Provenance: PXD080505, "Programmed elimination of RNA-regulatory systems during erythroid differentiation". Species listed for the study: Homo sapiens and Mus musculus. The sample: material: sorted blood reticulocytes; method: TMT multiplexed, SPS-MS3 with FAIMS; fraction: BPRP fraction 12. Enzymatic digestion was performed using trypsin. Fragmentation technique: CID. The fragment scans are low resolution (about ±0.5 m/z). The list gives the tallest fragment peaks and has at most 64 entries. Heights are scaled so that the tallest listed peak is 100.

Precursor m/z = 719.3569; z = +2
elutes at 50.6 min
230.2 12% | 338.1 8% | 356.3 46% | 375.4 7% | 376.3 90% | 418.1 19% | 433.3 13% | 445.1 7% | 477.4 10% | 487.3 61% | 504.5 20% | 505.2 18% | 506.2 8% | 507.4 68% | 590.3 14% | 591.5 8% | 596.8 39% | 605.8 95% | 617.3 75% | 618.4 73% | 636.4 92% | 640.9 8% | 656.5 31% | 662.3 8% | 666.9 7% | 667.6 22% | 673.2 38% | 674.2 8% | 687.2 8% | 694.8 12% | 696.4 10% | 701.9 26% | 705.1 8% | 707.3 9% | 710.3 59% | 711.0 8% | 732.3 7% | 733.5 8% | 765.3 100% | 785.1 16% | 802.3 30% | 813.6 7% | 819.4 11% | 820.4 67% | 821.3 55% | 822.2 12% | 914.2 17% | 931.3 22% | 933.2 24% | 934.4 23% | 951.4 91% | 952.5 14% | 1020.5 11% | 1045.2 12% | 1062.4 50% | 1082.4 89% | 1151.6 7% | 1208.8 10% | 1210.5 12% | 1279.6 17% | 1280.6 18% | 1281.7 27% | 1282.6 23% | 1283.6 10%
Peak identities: 376.3 -> y(1); 507.4 -> y(2); 636.4 -> y(3); 765.3 -> y(4); 951.4 -> y(5); 1082.4 -> y(6); 1210.5 -> y(7); 605.8 -> y(7)²⁺; 662.3 -> y(8)²⁺; 356.3 -> b(3); 487.3 -> b(4); 673.2 -> b(5); 802.3 -> b(6); 931.3 -> b(7); 1062.4 -> b(8); 338.1 -> b(3)-H2O; 785.1 -> b(6)-NH3; 710.3 -> precursor-H2O²⁺; 674.2 -> b(5) iso1; 952.5 -> y(5) iso1
Candidate: NLQMWEEMK(tmt), 99%
Elemental formula: C60[13C]4H101N14[15N]O18S2
Intensity explained: 54%
Precursor neutral mass: 1436.699 Da
Order not shown by the fragments: none